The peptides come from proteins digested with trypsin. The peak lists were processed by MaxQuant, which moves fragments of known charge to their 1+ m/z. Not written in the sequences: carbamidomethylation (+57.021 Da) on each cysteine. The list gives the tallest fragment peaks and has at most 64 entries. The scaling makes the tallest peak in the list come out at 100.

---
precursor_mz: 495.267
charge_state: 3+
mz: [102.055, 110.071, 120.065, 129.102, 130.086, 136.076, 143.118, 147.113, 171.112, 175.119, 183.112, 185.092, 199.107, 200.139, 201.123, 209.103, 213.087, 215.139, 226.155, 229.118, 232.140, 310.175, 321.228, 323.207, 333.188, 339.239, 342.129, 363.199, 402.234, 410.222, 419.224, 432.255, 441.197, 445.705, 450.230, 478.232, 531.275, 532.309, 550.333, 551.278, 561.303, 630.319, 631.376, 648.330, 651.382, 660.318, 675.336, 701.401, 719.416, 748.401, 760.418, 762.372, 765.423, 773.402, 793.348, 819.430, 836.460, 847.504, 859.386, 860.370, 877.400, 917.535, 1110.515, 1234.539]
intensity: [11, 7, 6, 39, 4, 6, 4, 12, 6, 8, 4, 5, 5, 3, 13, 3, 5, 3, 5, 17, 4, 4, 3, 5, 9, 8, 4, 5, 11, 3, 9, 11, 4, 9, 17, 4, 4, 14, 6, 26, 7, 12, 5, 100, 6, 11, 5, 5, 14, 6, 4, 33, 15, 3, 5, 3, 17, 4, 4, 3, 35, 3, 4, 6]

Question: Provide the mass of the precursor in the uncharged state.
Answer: The value is 1482.779 Da, the product of (m/z − 1.00728) and 3.

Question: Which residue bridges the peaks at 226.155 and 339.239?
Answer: The residue mass of leucine or isoleucine (L/I) is 113.084, which matches the gap of 113.084.

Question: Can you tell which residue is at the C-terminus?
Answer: R (arginine).

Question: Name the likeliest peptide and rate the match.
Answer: KPLPNTNAPTSSTR, near certain, 99%

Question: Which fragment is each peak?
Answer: 175.119: y1 | 226.155: b2 | 321.228: b3-H2O | 339.239: b3 | 363.199: y3 | 410.222: b8-NH3^2 | 450.230: y4 | 550.333: b5 | 551.278: y5 | 561.303: b11^2 | 630.319: y6-H2O | 648.330: y6 | 651.382: b6 | 748.401: b7-NH3 | 765.423: b7 | 819.430: b8-NH3 | 836.460: b8

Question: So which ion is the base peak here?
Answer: The identity of the m/z 648.330 peak is y6: the last 6 residues (PTSSTR), charge 1+.

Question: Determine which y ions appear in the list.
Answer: y1, y3, y4, y5 and y6.